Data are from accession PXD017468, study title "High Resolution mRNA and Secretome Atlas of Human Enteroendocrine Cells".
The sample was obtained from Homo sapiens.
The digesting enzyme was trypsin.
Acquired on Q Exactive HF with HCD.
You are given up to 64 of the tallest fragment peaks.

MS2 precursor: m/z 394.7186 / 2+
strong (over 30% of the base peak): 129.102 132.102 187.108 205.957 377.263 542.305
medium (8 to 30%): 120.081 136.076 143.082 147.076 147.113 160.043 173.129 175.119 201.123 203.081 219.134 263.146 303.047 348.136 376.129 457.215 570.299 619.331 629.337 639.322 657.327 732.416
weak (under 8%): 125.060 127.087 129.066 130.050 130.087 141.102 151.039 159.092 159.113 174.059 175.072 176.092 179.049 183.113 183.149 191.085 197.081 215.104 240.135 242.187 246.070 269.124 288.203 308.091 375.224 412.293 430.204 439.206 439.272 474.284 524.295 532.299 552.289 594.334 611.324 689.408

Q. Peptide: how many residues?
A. Its length is 7 residues.

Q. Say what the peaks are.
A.
mz,ion
132.102,y1 +L
219.134,y2 +S
457.215,b4
570.299,b5 +L
657.327,b6 +S
201.123,y2-H2O
269.124,b2-NH3
439.206,b4-H2O
552.289,b5-H2O
639.322,b6-H2O
542.305,a5
629.337,a6

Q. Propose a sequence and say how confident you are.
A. ERNGLSL
Conf.: very likely, 85%

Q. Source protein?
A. Histone H1.5 (H1-5, P16401), residues 56 to 62.

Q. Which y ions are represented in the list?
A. y1 and y2.

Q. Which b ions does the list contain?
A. b4, b5 and b6.